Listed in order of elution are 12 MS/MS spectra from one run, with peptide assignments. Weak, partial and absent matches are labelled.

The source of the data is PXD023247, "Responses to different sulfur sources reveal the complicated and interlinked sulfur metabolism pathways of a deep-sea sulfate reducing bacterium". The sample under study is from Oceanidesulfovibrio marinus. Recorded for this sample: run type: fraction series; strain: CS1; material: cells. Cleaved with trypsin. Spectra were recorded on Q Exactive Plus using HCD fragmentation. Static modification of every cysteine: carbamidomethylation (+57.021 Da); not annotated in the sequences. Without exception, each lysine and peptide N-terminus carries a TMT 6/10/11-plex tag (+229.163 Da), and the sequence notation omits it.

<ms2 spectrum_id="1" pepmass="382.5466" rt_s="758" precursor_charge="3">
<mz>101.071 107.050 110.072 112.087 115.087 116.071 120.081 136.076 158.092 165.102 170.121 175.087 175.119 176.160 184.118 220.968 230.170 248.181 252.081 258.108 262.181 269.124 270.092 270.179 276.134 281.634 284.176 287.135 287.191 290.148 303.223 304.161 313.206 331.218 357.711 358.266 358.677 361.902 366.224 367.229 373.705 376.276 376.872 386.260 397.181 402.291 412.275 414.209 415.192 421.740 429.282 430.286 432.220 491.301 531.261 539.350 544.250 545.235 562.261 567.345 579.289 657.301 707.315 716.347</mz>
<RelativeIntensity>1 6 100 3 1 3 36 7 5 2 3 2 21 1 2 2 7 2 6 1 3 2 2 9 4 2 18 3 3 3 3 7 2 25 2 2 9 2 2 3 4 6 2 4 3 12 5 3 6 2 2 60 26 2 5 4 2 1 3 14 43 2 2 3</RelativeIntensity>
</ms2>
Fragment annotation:
m/z 101.071: Q immonium
m/z 110.072: H immonium
m/z 112.087: R-NH3 immonium
m/z 120.081: F immonium
m/z 158.092: y1-NH3
m/z 175.119: y1
m/z 230.170: tag ion
m/z 258.108: int(QE)
m/z 276.134: int(FQ)
m/z 281.634: y4-NH3(2+)
m/z 284.176: b3(2+)
m/z 287.135: y2-NH3
m/z 290.148: y4(2+)
m/z 303.223: a1
m/z 304.161: y2
m/z 331.218: b1
m/z 357.711: b4(2+)
m/z 358.677: y5(2+)
m/z 376.872: prec-NH3(3+)
m/z 402.291: a2
m/z 412.275: b2-H2O
m/z 414.209: y3-H2O
m/z 415.192: y3-NH3
m/z 421.740: b5(2+)
m/z 430.286: b2
m/z 432.220: y3
m/z 539.350: a3
m/z 562.261: y4-NH3
m/z 567.345: b3
m/z 579.289: y4
m/z 716.347: y5
Peptide candidates:
1) TVHFQER (confidence 99%)
Modified residues: only the fixed ones
Intensity explained: 81%
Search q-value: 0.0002
Residues the ladder does not order: none

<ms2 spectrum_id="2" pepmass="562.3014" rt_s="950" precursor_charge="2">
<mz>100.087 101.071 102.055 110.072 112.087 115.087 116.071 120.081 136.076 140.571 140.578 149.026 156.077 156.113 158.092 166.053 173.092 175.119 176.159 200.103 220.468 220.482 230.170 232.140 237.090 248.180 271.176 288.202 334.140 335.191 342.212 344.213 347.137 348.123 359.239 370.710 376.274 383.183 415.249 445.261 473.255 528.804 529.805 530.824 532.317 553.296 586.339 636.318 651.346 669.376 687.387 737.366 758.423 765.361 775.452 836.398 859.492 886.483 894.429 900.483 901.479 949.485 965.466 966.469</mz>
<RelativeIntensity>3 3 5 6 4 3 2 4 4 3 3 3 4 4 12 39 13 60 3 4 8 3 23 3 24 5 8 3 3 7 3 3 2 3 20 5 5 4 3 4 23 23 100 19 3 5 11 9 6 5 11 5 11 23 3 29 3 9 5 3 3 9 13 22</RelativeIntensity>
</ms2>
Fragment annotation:
m/z 102.055: E immonium
m/z 112.087: R-NH3 immonium
m/z 136.076: Y immonium
m/z 158.092: y1-NH3
m/z 175.119: y1
m/z 230.170: tag ion
m/z 271.176: y2-NH3
m/z 288.202: y2
m/z 342.212: y3-NH3
m/z 344.213: b2
m/z 359.239: y3
m/z 445.261: a3
m/z 473.255: b3
m/z 553.296: prec-H2O(2+)
m/z 636.318: b4
m/z 651.346: y5
m/z 737.366: a5
m/z 765.361: b5
m/z 836.398: b6
m/z 949.485: b7
Peptide candidates:
1) GGEYEAIR (confidence 99%)
Modified residues: only the fixed ones
Intensity explained: 38%
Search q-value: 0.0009
Protein match: UDP-N-acetylmuramoyl-tripeptide--D-alanyl-D-alanine ligase (murF, A0ABX6NGI0)
Residues the ladder does not order: G1-G2

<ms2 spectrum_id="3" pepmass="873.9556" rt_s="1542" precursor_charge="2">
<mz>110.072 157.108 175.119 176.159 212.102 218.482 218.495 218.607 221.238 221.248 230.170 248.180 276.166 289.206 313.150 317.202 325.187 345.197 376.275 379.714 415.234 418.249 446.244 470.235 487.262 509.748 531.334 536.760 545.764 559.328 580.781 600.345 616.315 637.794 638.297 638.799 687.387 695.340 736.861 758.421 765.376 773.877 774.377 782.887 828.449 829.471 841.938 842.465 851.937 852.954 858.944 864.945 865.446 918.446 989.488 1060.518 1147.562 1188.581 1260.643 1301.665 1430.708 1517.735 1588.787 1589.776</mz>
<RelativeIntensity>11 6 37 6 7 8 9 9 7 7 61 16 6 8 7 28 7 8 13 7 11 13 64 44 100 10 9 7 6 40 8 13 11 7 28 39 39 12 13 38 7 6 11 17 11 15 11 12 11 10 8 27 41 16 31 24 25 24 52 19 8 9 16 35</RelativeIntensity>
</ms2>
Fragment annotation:
m/z 157.108: y1-H2O
m/z 175.119: y1
m/z 212.102: int(PN)
m/z 230.170: tag ion
m/z 276.166: y2
m/z 289.206: a1
m/z 313.150: int(PNT)
m/z 317.202: b1
m/z 325.187: int(IPN)
m/z 379.714: y7(2+)
m/z 418.249: a2
m/z 446.244: b2
m/z 470.235: y4-NH3
m/z 487.262: y4
m/z 531.334: a3
m/z 559.328: b3
m/z 600.345: y5
m/z 687.387: b4
m/z 758.421: b5
m/z 864.945: prec-H2O(2+)
m/z 865.446: prec-NH3(2+)
m/z 918.446: y8
m/z 989.488: b7
m/z 1060.518: y10
m/z 1147.562: b9
m/z 1188.581: y11
m/z 1260.643: b10
m/z 1301.665: y12
m/z 1430.708: y13
Peptide candidates:
1) SEIQAACSAIPNTR (confidence 99%)
Modified residues: only the fixed ones
Intensity explained: 65%
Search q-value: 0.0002
Residues the ladder does not order: S8-A9, P11-N12

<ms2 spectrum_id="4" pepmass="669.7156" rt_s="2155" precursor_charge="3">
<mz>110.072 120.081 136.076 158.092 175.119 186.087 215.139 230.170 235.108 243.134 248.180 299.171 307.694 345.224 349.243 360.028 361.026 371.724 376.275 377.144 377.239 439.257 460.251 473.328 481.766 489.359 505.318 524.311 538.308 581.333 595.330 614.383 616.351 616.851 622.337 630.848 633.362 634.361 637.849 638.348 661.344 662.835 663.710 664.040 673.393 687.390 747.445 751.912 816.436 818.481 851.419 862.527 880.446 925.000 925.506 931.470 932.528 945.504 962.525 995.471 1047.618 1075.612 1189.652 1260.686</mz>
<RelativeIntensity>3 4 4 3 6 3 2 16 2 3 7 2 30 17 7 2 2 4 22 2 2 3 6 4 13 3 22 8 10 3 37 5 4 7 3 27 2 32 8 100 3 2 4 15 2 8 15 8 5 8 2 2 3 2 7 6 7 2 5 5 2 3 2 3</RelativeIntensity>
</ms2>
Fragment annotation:
m/z 136.076: Y immonium
m/z 158.092: int(NA-CO)
m/z 186.087: int(NA)
m/z 215.139: int(LE-CO)
m/z 230.170: tag ion
m/z 243.134: int(LE)
m/z 299.171: int(INA)
m/z 307.694: b3(2+)
m/z 371.724: b4(2+)
m/z 376.275: y1
m/z 481.766: b6(2+)
m/z 505.318: y2
m/z 538.308: b7(2+)
m/z 595.330: b8(2+)
m/z 614.383: b3
m/z 616.351: y3-H2O
m/z 622.337: b9-NH3(2+)
m/z 630.848: b9(2+)
m/z 634.361: y3
m/z 663.710: prec-H2O(3+)
m/z 664.040: prec-NH3(3+)
m/z 687.390: b10(2+)
m/z 747.445: y4
m/z 751.912: b11(2+)
m/z 816.436: b12(2+)
m/z 818.481: y5
m/z 932.528: y6
m/z 945.504: b6-NH3
m/z 962.525: b6
m/z 1047.618: a7
m/z 1075.612: b7
m/z 1189.652: b8
m/z 1260.686: b9
Peptide candidates:
1) RLDQYGINALEEK (confidence 99%)
Modified residues: only the fixed ones
Intensity explained: 59%
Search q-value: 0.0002
Residues the ladder does not order: R1-D3, Y5-G6

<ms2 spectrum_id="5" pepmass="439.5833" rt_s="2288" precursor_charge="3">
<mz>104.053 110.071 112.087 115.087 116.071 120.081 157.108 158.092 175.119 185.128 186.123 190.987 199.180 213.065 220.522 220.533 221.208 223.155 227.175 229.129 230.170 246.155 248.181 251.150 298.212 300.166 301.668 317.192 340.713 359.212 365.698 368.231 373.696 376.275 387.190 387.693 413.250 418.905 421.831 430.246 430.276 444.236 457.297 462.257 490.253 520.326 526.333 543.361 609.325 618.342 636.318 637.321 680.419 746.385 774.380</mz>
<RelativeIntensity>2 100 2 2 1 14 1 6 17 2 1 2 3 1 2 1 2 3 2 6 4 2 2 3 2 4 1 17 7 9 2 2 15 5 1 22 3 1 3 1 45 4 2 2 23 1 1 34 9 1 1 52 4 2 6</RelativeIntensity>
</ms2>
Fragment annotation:
m/z 104.053: M immonium
m/z 110.071: H immonium
m/z 112.087: R-NH3 immonium
m/z 120.081: F immonium
m/z 157.108: y1-H2O
m/z 158.092: y1-NH3
m/z 175.119: y1
m/z 185.128: int(LA)
m/z 199.180: int(LL-CO)
m/z 223.155: int(HL-CO)
m/z 227.175: int(LL)
m/z 229.129: y2-NH3
m/z 230.170: tag ion
m/z 246.155: y2
m/z 251.150: int(HL)
m/z 298.212: int(LLA)
m/z 300.166: y3-NH3
m/z 317.192: y3
m/z 340.713: y6(2+)
m/z 359.212: b1
m/z 387.693: b4(2+)
m/z 413.250: y4-NH3
m/z 430.276: y4
m/z 444.236: b5(2+)
m/z 462.257: a2
m/z 490.253: b2
m/z 526.333: y5-NH3
m/z 543.361: y5
m/z 609.325: a3
m/z 637.321: b3
m/z 680.419: y6
m/z 746.385: a4
m/z 774.380: b4
Peptide candidates:
1) EMFHLLAAR (confidence 99%)
Modified residues: only the fixed ones
Intensity explained: 89%
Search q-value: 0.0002
Protein match: ATP-binding cassette domain-containing protein (DQK91_08595, A0A6P1ZHH9)
Residues the ladder does not order: none

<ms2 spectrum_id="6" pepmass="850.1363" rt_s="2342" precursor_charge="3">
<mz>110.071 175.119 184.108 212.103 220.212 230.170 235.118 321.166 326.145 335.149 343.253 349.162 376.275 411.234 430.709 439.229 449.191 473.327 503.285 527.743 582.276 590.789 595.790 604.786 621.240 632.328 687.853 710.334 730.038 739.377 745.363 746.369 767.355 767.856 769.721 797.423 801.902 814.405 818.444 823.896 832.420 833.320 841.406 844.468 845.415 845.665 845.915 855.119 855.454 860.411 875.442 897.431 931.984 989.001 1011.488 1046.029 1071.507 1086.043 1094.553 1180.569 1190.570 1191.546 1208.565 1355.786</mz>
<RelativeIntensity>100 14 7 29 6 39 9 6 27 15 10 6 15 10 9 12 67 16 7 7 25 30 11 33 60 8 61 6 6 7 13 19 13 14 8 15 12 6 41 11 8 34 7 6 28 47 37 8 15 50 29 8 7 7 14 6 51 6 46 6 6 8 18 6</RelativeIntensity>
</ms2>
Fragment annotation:
m/z 110.071: H immonium
m/z 230.170: tag ion
m/z 376.275: y1
m/z 739.377: b11(2+)
m/z 844.468: prec-NH3(3+)
m/z 855.454: b13-H2O(2+)
Peptide candidates:
1) QALELTPHDENIHFNLAK (confidence 60%)
2) LEHRLVPAGHM[Oxidation]MVANRLMAR isolated at M+1 (confidence 5%)
More than one peptide fits the precursor and some of the fragments.
Probable co-eluting peptide: LCENNPNHPNNIFIDAIKPDGDNCR, charge 4, m/z 849.67; its peaks: y1 175.119, y2 335.149, y3 449.191, b2 503.285, y5 621.240, b3 632.328, b4 746.369, y7 833.320, b5 860.411, b7 1071.507, b8 1208.565

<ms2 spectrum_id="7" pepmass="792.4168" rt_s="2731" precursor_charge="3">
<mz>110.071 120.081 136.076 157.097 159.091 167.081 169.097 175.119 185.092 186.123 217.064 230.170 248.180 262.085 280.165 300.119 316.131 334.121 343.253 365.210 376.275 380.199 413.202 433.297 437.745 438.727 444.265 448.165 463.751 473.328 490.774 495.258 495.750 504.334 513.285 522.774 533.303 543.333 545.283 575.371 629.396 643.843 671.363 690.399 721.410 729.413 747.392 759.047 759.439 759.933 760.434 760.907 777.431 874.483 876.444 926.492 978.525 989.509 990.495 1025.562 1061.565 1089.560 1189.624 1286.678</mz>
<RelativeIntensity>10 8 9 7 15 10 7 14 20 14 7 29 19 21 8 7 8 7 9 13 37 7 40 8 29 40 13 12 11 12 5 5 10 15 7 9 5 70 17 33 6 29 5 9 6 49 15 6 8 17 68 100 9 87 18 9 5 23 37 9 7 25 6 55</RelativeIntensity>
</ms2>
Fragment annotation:
m/z 157.097: int(PS-CO)
m/z 159.091: W immonium
m/z 167.081: int(PS-H2O)
m/z 185.092: int(PS)
m/z 230.170: tag ion
m/z 262.085: int(M[Oxidation]N)
m/z 300.119: int(DPS)
m/z 334.121: int(WM[Oxidation])
m/z 376.275: y1
m/z 413.202: int(PSID)
m/z 437.745: y6(2+)
m/z 444.265: b2
m/z 448.165: int(WM[Oxidation]N)
m/z 495.258: y7(2+)
m/z 504.334: y2
m/z 543.333: b3
m/z 575.371: y3
m/z 643.843: y10(2+)
m/z 690.399: y4
m/z 729.413: b4
m/z 777.431: y5
m/z 874.483: y6
m/z 876.444: b5
m/z 926.492: b6-CH4SO
m/z 989.509: y7
m/z 990.495: b6
m/z 1025.562: b7-CH4SO
m/z 1061.565: a7
m/z 1089.560: b7
m/z 1189.624: y9
m/z 1286.678: y10
Peptide candidates:
1) DVVWM[Oxidation]NVPSIDPSDAQK (confidence 99%)
Modified residues: oxidation on M5
Intensity explained: 60%
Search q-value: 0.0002
Protein match: Glycine betaine/L-proline ABC transporter substrate-binding protein ProX (proX, A0A6P1ZF96)
Residues the ladder does not order: D1-V2, S9-I10

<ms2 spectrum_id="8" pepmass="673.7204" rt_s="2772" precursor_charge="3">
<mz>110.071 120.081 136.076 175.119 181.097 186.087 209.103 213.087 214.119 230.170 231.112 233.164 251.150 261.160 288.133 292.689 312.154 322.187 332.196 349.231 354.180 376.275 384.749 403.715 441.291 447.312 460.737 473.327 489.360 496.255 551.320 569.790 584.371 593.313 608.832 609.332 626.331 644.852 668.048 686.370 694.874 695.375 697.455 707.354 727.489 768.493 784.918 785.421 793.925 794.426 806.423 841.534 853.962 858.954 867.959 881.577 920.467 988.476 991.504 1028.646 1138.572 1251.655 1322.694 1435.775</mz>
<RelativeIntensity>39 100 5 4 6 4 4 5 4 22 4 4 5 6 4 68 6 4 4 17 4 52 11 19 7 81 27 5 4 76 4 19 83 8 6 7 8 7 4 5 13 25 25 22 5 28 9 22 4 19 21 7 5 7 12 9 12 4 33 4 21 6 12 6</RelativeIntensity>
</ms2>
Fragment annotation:
m/z 110.071: H immonium
m/z 120.081: F immonium
m/z 186.087: int(NA)
m/z 209.103: int(HA)
m/z 214.119: int(NV)
m/z 230.170: tag ion
m/z 233.164: int(FL-CO)
m/z 251.150: int(IH)
m/z 261.160: int(FL)
m/z 292.689: y3(2+)
m/z 322.187: int(AIH)
m/z 332.196: int(AFL)
m/z 349.231: y4(2+)
m/z 376.275: y1
m/z 384.749: y5(2+)
m/z 441.291: y6(2+)
m/z 447.312: y2
m/z 584.371: y3
m/z 593.313: b3
m/z 668.048: prec-NH3(3+)
m/z 697.455: y4
m/z 707.354: b4
m/z 768.493: y5
m/z 806.423: b5
m/z 881.577: y6
m/z 920.467: b6
m/z 991.504: b7
m/z 1028.646: y7
m/z 1138.572: b8
m/z 1251.655: b9
m/z 1322.694: b10
m/z 1435.775: b11
Peptide candidates:
1) SFENVNAFLAIHAK (confidence 99%)
Modified residues: only the fixed ones
Intensity explained: 67%
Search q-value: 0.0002
Protein match: DUF3536 domain-containing protein (DQK91_14060, A0A6P1ZH06)
Residues the ladder does not order: S1-E3

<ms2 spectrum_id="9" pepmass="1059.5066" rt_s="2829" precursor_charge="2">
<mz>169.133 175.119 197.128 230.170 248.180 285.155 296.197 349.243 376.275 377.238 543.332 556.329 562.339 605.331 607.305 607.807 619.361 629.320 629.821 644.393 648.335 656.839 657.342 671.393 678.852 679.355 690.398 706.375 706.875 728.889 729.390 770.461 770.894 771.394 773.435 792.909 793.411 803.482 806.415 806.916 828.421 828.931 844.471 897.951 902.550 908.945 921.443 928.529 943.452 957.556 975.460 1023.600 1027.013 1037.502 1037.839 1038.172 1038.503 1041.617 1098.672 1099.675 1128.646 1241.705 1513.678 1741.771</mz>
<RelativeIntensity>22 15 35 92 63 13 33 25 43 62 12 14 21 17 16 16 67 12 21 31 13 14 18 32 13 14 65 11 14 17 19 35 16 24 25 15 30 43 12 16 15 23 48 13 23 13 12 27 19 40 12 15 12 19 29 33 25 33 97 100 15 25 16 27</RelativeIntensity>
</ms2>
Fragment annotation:
m/z 175.119: y1
m/z 230.170: tag ion
m/z 349.243: a1
m/z 377.238: b1
m/z 605.331: b3
m/z 1513.678: b11
m/z 1741.771: y15
Peptide candidates:
1) FPMPAAVCSYCLSETR (confidence 90%)
Modified residues: only the fixed ones
Intensity explained: 14%
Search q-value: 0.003
Residues the ladder does not order: P2-M3, P4-C11, L12-T15

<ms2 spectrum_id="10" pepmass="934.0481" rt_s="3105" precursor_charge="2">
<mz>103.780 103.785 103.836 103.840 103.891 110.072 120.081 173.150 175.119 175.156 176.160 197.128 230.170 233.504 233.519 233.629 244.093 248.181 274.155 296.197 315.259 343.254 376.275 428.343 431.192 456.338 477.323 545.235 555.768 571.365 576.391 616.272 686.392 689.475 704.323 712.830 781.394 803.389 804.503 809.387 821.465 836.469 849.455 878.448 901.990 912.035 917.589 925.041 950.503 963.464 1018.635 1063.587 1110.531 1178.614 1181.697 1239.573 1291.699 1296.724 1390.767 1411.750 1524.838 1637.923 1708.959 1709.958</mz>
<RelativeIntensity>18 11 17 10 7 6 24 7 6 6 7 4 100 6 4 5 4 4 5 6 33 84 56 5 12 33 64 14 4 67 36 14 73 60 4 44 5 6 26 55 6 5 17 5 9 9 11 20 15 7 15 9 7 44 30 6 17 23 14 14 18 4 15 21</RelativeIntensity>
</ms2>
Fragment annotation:
m/z 230.170: tag ion
m/z 315.259: a1
m/z 343.254: b1
m/z 376.275: y1
m/z 428.343: a2
m/z 456.338: b2
m/z 477.323: y2
m/z 571.365: b3
m/z 576.391: y3
m/z 686.392: b4
m/z 689.475: y4
m/z 804.503: y5
m/z 821.465: a5
m/z 849.455: b5
m/z 917.589: y6
m/z 925.041: prec-H2O(2+)
m/z 950.503: b6
m/z 1018.635: y7
m/z 1063.587: b7
m/z 1178.614: b8
m/z 1181.697: y8
m/z 1291.699: b9
m/z 1296.724: y9
m/z 1390.767: b10
m/z 1411.750: y10
m/z 1524.838: y11
Peptide candidates:
1) IIDDYTIDIVTK (confidence 99%)
Modified residues: only the fixed ones
Intensity explained: 69%
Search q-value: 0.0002
Protein match: ABC transporter substrate-binding protein (DQK91_19555, A0A6P1ZEQ2)
Residues the ladder does not order: none

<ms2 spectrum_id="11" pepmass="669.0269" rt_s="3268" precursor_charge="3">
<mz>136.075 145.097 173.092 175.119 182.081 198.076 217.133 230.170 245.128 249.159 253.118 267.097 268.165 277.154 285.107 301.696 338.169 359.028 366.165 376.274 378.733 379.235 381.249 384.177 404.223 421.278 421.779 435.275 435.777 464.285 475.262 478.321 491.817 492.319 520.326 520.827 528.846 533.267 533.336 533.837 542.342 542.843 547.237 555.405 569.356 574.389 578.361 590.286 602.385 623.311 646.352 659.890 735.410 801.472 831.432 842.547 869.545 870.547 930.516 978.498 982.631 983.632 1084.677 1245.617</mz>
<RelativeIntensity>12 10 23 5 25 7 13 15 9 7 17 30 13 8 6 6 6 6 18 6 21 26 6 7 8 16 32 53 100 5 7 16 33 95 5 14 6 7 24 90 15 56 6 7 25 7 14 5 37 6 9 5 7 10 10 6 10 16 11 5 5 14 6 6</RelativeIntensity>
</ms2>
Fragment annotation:
m/z 175.119: y1
m/z 230.170: tag ion
m/z 404.223: y3
m/z 475.262: y4
m/z 555.405: b3
m/z 590.286: y5
m/z 801.472: b5
m/z 831.432: y8
m/z 930.516: b6
m/z 978.498: y9
Peptide candidates:
1) VLLMDEPFGALDAQTR (confidence 90%)
Modified residues: only the fixed ones
Intensity explained: 7%
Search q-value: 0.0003
Residues the ladder does not order: V1-L3, M4-D5, G9-L11, Q14-T15

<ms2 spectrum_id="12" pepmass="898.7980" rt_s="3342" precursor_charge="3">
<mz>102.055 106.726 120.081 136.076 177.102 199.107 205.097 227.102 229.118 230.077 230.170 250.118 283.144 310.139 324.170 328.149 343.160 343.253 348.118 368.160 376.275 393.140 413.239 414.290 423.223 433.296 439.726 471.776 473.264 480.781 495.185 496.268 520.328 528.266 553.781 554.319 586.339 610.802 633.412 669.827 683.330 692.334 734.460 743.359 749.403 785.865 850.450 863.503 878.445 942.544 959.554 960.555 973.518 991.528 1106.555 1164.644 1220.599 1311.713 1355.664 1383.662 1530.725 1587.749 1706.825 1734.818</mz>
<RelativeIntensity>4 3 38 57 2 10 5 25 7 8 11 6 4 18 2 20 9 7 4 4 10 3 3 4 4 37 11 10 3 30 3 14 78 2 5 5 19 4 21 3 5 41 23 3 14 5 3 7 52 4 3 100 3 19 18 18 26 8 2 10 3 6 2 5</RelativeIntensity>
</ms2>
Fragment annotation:
m/z 102.055: E immonium
m/z 120.081: F immonium
m/z 136.076: Y immonium
m/z 177.102: int(FG-CO)
m/z 199.107: int(PE-CO)
m/z 205.097: int(FG)
m/z 227.102: int(PE)
m/z 229.118: int(ID)
m/z 230.077: int(DN)
m/z 230.170: tag ion
m/z 310.139: int(PET-H2O)
m/z 328.149: int(PET)
m/z 343.160: int(IDN)
m/z 343.253: b1
m/z 368.160: int(YFG)
m/z 376.275: y1
m/z 393.140: int(DNY)
m/z 414.290: b2
m/z 433.296: y2
m/z 471.776: y7-H2O(2+)
m/z 480.781: y7(2+)
m/z 520.328: y3
m/z 528.266: int(PETIS)
m/z 554.319: y8(2+)
m/z 586.339: b4
m/z 633.412: y4
m/z 734.460: y5
m/z 749.403: b5
m/z 850.450: a6
m/z 863.503: y6
m/z 878.445: b6
m/z 942.544: y7-H2O
m/z 960.555: y7
m/z 973.518: b7-H2O
m/z 991.528: b7
m/z 1106.555: b8
m/z 1164.644: y9
m/z 1220.599: b9
m/z 1311.713: y10
m/z 1355.664: a10
m/z 1383.662: b10
m/z 1530.725: b11
m/z 1587.749: b12
m/z 1706.825: a13
m/z 1734.818: b13
Peptide candidates:
1) IAGDYEIDNYFGFPETISGK (confidence 99%)
Modified residues: only the fixed ones
Intensity explained: 86%
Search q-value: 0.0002
Protein match: NAD(P)/FAD-dependent oxidoreductase (DQK91_07095, A0A6P1ZLX6)
Residues the ladder does not order: G3-D4